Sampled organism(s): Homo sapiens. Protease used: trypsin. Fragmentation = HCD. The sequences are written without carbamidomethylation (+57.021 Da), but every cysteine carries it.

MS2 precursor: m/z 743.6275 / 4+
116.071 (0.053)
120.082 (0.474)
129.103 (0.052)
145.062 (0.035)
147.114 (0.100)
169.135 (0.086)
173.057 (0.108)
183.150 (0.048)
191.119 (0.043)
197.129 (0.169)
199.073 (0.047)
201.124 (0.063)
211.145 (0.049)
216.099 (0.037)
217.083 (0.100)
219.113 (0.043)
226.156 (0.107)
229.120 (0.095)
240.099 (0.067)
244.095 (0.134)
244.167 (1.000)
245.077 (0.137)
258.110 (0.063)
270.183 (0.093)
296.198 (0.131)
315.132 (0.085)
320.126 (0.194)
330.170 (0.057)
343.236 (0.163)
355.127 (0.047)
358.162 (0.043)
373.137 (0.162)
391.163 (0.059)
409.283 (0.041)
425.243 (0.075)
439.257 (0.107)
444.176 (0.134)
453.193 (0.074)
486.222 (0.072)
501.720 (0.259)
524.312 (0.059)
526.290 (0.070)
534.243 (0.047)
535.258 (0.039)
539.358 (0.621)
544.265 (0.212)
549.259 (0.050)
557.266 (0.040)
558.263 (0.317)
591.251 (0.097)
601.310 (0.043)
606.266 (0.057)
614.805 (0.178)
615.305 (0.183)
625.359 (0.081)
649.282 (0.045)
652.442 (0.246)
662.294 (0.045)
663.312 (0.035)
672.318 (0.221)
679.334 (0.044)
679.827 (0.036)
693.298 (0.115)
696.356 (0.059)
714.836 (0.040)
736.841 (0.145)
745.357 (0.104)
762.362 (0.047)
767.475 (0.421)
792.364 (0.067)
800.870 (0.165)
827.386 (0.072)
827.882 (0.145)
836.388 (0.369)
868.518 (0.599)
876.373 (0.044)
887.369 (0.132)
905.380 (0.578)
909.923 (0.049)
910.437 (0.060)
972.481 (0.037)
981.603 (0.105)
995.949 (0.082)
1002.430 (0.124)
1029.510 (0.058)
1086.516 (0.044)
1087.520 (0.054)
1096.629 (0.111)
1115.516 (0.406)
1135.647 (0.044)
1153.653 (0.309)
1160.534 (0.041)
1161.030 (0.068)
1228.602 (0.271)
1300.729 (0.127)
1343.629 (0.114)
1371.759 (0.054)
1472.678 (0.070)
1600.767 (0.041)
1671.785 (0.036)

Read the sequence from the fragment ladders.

Neutral mass 2970.481 Da (precursor m/z 743.6275, 4+).

The y series is read from the C-terminus and starts from water plus a proton (19.018):
y1 147.114: +128.096 = K
y2 244.167: +97.053 = P
y3 343.236: +99.069 = V
y5 539.358: +196.122 = a gap, perhaps P + V
y6 652.442: +113.084 = L/I
y7 767.475: +115.033 = D
y8 868.518: +101.043 = T
y9 981.603: +113.085 = L/I
y10 1096.629: +115.026 = D
y11 1153.653: +57.024 = G
y12 1300.729: +147.076 = F
y13 1371.759: +71.030 = A
From: last y ion; to: whole peptide (MH+); difference: 1599.73 = a gap (residues unknown)

b series, N-terminal residue first, counted from a proton (1.007):
b2 173.057: +172.050 = a gap, perhaps D + G
b3 244.095: +71.038 = A
b4 315.132: +71.037 = A
b? 606.266: +291.134 = a gap, perhaps Q + Y
b? 693.298: +87.032 = S
b? 905.380: +212.082 = a gap, perhaps D + P
b? 1002.430: +97.050 = P
b? 1115.516: +113.086 = L/I
b? 1228.602: +113.086 = L/I
b? 1343.629: +115.027 = D
b? 1472.678: +129.049 = E

From b 1472.678, y 1371.759 and the neutral mass: 128.06 = Q

Together the steps give {172.050}AA{291.134}S{212.082}PLLDEQAFGDLTDL{196.122}VPK, with each open stretch written as its mass. I and L are not distinguished.

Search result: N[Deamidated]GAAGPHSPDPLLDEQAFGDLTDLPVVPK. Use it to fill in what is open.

- N[Deamidated]G: calculated 172.048, observed 172.050
- GPH: calculated 291.133, observed 291.134
- PD: calculated 212.080, observed 212.082
- PV: calculated 196.121, observed 196.122
Whole peptide: calculated 2970.461 Da, measured 2970.481.

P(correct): 99%
Peak annotations: y2 = 244.167; y5 = 539.358; y8 = 868.518; b10 = 905.380; imm F = 120.082; y7 = 767.475; b12 = 1115.516; b17²⁺ = 836.388; b12²⁺ = 558.263; y11 = 1153.653; b13 = 1228.602; b11²⁺ = 501.720; y6 = 652.442; b14²⁺ = 672.318; int(FGD) = 320.126; b13²⁺ 13C = 615.305; b13²⁺ = 614.805; int(PV) = 197.129; b16²⁺ = 800.870; y3 = 343.236; int(DEQ) = 373.137; b15²⁺ = 736.841; b17-NH3²⁺ = 827.882; int(DE) = 245.077; int(DEQA) = 444.176; b3 = 244.095; b10-H2O = 887.369; int(PVV) = 296.198; y12 = 1300.729; b11 = 1002.430; b8 = 693.298; b14 = 1343.629; y10 = 1096.629; b2 = 173.057; int(DPLL) = 439.257; y2-H2O = 226.156; y9 = 981.603; int(TD) = 217.083; y1 = 147.114; int(LD) = 229.120; y5²⁺ = 270.183; int(PV-CO) = 169.135; b4 = 315.132; b20²⁺ = 995.949; int(DLPV) = 425.243; b10²⁺ = 453.193; b17-H2O²⁺ = 827.386; int(LDEQ) = 486.222; b15 = 1472.678; b23²⁺ 13C = 1161.030; int(EQ-H2O) = 240.099; b16-NH3²⁺ = 792.364; int(EQ) = 258.110; int(LD-CO) = 201.124; int(PLLDEQ) = 696.356; int(AFGD) = 391.163; int(DLT) = 330.170; b7 = 606.266; a12 = 1087.520; y13 = 1371.759; y1-H2O = 129.103; b12-H2O²⁺ = 549.259; int(PL) = 211.145; b18²⁺ = 909.923; int(PL-CO) = 183.150; b5-NH3 = 355.127; int(TD-H2O) = 199.073; y11-H2O = 1135.647; int(LDE) = 358.162; int(AF) = 219.113; int(AF-CO) = 191.119; b23²⁺ = 1160.534; int(LPVV) = 409.283; a3 = 216.099; a2 = 145.062; b14-H2O²⁺ = 663.312